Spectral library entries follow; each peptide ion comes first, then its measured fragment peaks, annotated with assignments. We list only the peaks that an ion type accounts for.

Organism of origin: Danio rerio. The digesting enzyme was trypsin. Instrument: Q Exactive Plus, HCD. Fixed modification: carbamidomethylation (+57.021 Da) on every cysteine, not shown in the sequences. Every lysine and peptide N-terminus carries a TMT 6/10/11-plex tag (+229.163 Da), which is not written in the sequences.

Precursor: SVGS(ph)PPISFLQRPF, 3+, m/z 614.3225
mz[101.070]=11 "Imm-Q"
mz[120.080]=33 "Imm-F"
mz[230.168]=23 "tag ion"
mz[317.199]=16 "b1"
mz[416.267]=21 "b2"
mz[419.236]=18 "y3"
mz[542.309]=67 "b4-H3PO4"
mz[547.293]=18 "y4"
mz[639.359]=46 "b5-H3PO4"
mz[660.375]=23 "y5"
mz[894.473]=100 "y7"
mz[1007.552]=18 "y8"
mz[1087.584]=13 "y9-NH3"
mz[1104.610]=20 "y9"
Certainty: 99%